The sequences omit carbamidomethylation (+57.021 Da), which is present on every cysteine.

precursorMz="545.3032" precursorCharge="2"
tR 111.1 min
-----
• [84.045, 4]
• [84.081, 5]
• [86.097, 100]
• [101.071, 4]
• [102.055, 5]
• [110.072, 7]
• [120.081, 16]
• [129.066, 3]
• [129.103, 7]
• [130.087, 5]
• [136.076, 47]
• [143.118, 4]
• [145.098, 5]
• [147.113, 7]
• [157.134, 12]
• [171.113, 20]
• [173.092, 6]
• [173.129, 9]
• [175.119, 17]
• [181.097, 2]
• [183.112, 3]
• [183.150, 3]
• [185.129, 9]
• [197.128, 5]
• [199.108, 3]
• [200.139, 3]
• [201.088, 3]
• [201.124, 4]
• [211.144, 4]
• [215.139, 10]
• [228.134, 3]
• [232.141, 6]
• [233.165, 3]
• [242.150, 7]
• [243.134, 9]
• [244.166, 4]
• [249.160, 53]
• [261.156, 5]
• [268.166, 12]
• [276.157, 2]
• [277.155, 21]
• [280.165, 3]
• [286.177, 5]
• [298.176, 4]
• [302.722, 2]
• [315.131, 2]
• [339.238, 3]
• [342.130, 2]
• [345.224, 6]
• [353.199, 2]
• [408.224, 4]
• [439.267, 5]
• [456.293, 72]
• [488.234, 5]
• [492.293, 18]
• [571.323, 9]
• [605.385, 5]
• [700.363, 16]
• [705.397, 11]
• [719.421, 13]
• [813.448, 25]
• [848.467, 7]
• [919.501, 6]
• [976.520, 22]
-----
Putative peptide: IYIEDPLAR, probability 0.99
Explained intensity: 63%
Backbone bonds with an ion: 6 of 8
From protein: Zinc metalloproteinase nas-11 (nas-11, Q21432)
Position in protein: 159-167
Protein's organism: Caenorhabditis elegans
Assigned peaks:
- Imm-L/I, 86.097
- y4, 456.293
- a2, 249.160
- Imm-Y, 136.076
- y7, 813.448
- y8, 976.520
- b2, 277.155
- y1, 175.119
- y6, 700.363
- internal LA-CO, 157.134
- internal IE-CO, 215.139
- y5, 571.323
- internal LA, 185.129
- internal IE, 243.134
- Imm-E, 102.055
- y4-NH3, 439.267
- Imm-E-H2O, 84.045
- internal PL, 211.144
- internal PL-CO, 183.150
- internal EDP, 342.130

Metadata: The study's record names Caenorhabditis elegans and Homo sapiens. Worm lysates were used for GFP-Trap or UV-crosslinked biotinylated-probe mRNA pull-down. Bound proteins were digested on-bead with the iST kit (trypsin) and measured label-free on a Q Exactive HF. Proteins were cut into peptides with trypsin. Run on Q Exactive HF, fragmented with HCD.